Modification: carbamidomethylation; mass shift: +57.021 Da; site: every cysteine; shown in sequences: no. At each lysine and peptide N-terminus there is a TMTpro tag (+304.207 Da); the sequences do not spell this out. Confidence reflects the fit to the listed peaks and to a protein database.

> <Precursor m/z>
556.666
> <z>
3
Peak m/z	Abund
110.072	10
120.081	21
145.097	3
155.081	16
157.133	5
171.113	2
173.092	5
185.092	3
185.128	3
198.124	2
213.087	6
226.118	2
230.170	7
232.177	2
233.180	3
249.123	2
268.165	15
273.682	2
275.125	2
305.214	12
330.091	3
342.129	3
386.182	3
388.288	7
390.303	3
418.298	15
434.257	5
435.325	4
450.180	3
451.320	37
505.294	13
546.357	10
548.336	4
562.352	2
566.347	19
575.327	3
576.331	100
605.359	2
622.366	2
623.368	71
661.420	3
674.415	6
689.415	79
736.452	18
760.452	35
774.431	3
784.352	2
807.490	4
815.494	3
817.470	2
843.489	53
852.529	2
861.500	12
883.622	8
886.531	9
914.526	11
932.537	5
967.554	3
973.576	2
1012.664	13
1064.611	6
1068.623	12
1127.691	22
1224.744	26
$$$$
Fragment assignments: b3 (576.331) | b4 (689.415) | y3 (623.368) | b6-H2O (843.489) | y1 (451.320) | b5 (760.452) | y2 (566.347) | y4 (736.452) | AT-H2O internal (155.081) | b2 (505.294) | whole tag (305.214) | b6 (861.500) | b7-H2O (914.526) | b1 (434.257) | AL-CO internal (157.133) | b7 (932.537) | AT internal (173.092) | y5 (807.490) | a3 (548.336) | AT-CO internal (145.097) | a4 (661.420) | AL internal (185.128) | y3-H2O (605.359) | LG internal (171.113)
Sequences that fit:
* EAALATALGDK | 99%
Modified residues: only the fixed ones | Calculated monoisotopic mass: 1666.9751 Da | Source protein: Lamin-B1 (LMNB1, A0A9F5IP76) | Taxon: Python bivittatus | Order not fixed by the main ion series: none

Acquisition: The sample under study is from Python bivittatus. The study asks how post-prandial cardiac hypertrophy in Burmese pythons regresses during fasting after a meal. Python ventricular tissue from several feeding timepoints (2 pythons per timepoint, 2 preparations per ventricle) was profiled by TMT-based proteomics alongside transcriptomics, and FoxO1 function was tested in cultured cardiomyocytes treated with post-fed python plasma. Sample details: material: heart ventricle tissue; mixed: pooled feeding timepoints (TMT multiplex). Protease used: trypsin. Spectra from Q Exactive HF-X. The peak lists were processed by MaxQuant, which moves fragments of known charge to their 1+ m/z.